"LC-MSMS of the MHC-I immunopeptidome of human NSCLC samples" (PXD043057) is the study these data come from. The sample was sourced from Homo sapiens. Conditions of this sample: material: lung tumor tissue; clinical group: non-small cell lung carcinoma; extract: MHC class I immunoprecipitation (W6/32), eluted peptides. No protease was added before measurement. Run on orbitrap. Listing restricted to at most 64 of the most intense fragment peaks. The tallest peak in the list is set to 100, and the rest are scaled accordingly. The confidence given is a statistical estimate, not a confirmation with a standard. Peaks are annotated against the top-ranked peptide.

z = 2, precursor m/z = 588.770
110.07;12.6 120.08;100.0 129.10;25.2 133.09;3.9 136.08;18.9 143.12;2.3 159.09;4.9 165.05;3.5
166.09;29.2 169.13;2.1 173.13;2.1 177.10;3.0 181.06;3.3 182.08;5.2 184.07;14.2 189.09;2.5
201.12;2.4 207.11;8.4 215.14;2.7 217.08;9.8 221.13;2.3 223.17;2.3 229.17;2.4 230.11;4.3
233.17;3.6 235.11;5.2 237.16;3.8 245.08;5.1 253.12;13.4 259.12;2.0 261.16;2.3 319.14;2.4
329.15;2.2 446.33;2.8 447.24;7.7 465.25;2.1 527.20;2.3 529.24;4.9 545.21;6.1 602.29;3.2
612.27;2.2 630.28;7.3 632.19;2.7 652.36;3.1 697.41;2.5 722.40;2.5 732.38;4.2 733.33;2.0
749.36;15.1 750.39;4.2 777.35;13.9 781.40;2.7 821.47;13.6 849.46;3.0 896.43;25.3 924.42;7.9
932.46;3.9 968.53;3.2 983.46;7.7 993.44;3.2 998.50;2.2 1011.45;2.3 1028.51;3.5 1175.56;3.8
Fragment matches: [(166.09, "y1 +F"), (253.12, "y2 +S"), (932.46, "y7"), (245.08, "b2 +DE"), (529.24, "b4 +QR"), (630.28, "b5 +T"), (777.35, "b6 +F"), (924.42, "b7 +F"), (1011.45, "b8 +S"), (235.11, "y2-H2O"), (612.27, "b5-H2O"), (993.44, "b8-H2O"), (217.08, "a2"), (602.29, "a5"), (749.36, "a6"), (896.43, "a7"), (983.46, "a8"), (120.08, "imm. F")]
Putative peptide: DEQRTFFSF
Confidence: firm, 99%
Mods: none
Elemental formula: C54H73N13O17
Monoisotopic mass: 1175.5247 Da
Matched intensity: 54%
Source protein: Glycine--tRNA ligase (GARS1, P41250)
Residues: 599-607
Taxon: Homo sapiens
Observed mass: 1175.525 Da